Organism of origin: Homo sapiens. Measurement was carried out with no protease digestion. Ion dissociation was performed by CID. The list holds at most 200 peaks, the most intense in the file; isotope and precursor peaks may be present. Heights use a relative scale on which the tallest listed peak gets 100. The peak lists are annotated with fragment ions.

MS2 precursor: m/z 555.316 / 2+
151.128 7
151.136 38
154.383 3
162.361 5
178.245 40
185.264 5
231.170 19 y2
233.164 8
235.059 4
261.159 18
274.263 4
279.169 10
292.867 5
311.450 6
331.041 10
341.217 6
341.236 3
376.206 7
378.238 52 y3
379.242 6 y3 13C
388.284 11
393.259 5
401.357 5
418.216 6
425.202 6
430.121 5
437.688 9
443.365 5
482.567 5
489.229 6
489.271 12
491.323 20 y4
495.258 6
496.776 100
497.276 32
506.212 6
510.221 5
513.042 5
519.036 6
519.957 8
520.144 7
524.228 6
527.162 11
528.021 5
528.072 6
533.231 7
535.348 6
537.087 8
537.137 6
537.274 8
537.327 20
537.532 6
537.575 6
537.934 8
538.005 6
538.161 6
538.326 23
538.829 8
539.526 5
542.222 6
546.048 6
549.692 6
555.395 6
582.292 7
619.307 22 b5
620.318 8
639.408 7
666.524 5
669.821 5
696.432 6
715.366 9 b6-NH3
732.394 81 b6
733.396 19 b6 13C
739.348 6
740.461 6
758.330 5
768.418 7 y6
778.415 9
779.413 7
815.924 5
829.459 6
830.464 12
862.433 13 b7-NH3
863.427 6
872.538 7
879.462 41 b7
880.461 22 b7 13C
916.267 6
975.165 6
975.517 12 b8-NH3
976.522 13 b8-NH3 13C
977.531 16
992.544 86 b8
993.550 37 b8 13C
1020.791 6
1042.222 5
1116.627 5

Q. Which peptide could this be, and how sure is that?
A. ILDNYLFIV (confidence 99%)

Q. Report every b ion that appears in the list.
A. b5, b6, b7 and b8.

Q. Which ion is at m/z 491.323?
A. The signal at m/z 491.323 corresponds to y4, namely the last 4 residues (LFIV), charge 1+.